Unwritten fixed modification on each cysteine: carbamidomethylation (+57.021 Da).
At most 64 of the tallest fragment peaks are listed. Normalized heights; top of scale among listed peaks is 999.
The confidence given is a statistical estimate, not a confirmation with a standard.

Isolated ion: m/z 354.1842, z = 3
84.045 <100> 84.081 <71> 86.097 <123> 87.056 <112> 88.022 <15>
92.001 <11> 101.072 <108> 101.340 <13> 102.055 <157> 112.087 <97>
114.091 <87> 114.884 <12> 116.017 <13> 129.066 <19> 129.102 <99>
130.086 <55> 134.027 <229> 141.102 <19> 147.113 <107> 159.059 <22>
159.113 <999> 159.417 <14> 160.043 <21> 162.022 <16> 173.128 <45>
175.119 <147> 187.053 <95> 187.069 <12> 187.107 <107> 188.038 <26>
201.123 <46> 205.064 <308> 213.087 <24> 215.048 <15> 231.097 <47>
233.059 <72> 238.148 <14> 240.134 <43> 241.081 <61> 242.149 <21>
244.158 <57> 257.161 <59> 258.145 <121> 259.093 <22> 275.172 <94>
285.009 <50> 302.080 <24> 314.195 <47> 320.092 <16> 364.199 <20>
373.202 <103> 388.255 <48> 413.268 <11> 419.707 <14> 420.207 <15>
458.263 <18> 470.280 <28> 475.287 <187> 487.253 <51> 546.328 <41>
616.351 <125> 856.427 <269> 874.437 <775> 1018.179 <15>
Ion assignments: 175.119 is y1+, 244.158 is y4++, 616.351 is y5+, 373.202 is y6++, 874.437 is y7+, 487.253 is y8++, 187.107 is b2+, 314.195 is y2-NH3+, 470.280 is y4-NH3+, 364.199 is y6-H2O++, 856.427 is y7-H2O+, 159.113 is a2+, 187.069 is int(EG), 231.097 is int(EE-CO), 241.081 is int(EE-H2O), 259.093 is int(EE), 84.045 is imm(E-H2O), 102.055 is imm(E), 112.087 is imm(R-NH3)
Match: SVEEEGVRR
Match confidence: 0.99
Modified residues: none; Precursor error: -0.1 ppm; Bond coverage: 6 of 8; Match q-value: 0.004; Protein match: Cystatin-C (CST3, P01034); Protein positions: 43-51

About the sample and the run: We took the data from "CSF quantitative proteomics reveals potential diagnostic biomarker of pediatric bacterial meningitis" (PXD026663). Sample from Homo sapiens. Sample details: material: cerebrospinal fluid. The proteins had been digested by trypsin. Mass spectrometer used: Q Exactive. Peaks come from MaxQuant's processed lists, in which most multiply charged fragments are given as 1+.